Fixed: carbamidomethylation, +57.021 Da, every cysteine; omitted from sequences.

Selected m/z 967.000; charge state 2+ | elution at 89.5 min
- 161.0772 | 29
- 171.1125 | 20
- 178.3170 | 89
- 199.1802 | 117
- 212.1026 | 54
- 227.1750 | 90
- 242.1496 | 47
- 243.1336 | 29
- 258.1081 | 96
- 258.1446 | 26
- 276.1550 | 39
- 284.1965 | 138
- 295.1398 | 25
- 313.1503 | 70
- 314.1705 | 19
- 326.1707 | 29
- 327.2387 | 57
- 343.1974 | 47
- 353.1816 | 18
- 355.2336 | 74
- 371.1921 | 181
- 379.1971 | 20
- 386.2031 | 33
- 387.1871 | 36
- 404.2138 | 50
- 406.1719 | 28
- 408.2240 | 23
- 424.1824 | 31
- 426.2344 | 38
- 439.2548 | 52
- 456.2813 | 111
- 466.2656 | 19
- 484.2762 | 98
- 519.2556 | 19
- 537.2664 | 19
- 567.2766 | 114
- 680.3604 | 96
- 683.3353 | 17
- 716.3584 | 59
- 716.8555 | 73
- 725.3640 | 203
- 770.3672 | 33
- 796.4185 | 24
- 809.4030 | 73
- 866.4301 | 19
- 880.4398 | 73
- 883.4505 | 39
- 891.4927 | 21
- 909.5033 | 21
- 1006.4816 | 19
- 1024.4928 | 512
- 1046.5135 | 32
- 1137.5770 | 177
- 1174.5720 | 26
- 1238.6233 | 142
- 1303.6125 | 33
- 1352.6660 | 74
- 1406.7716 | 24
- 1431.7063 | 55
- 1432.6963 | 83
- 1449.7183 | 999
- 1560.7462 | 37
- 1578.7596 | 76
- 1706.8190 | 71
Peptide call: LLGAEPNTLGSAELYQEK
Probability correct: 0.75
Next best: LIGAEPNTLGSAELYQEK (0.25)
The sequence fits with Ile and with Leu.
Labelled peaks (best match): int LG 171.1125 | a2 199.1802 | int PN 212.1026 | b2 227.1750 | int LGA 242.1496 | int EL 243.1336 | int QE 258.1081 | y2-H2O 258.1446 | y2 276.1550 | b3 284.1965 | int PNT-H2O 295.1398 | int PNT 313.1503 | int AEL 314.1705 | a4 327.2387 | b4 355.2336 | int LGAE 371.1921 | y3-H2O 386.2031 | y3-NH3 387.1871 | y3 404.2138 | int PNTL 426.2344 | a5 456.2813 | b5-H2O 466.2656 | b5 484.2762 | y4 567.2766 | y5 680.3604 | y13-H2O²⁺ 716.3584 | y13-NH3²⁺ 716.8555 | y13²⁺ 725.3640 | b8 796.4185 | y6 809.4030 | y7 880.4398 | b9-H2O 891.4927 | b9 909.5033 | y9-H2O 1006.4816 | y9 1024.4928 | y10 1137.5770 | y11 1238.6233 | y12 1352.6660 | y13-H2O 1431.7063 | y13-NH3 1432.6963 | y13 1449.7183 | y14-H2O 1560.7462 | y14 1578.7596 | y16 1706.8190

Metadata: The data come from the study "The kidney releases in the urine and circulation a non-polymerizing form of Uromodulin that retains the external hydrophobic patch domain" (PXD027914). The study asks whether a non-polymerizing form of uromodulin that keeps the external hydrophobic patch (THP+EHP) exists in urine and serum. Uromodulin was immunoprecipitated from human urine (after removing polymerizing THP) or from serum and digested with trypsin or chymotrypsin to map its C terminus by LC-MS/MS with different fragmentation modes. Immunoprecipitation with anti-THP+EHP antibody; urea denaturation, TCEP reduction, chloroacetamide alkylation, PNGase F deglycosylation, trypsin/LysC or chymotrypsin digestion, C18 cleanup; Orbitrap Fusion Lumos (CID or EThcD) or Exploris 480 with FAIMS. Recorded for this sample: organism: Homo sapiens; method: Orbitrap Fusion Lumos, trypsin digest, EThcD. Digestion: trypsin. The technique used to fragment the peptides was HCD.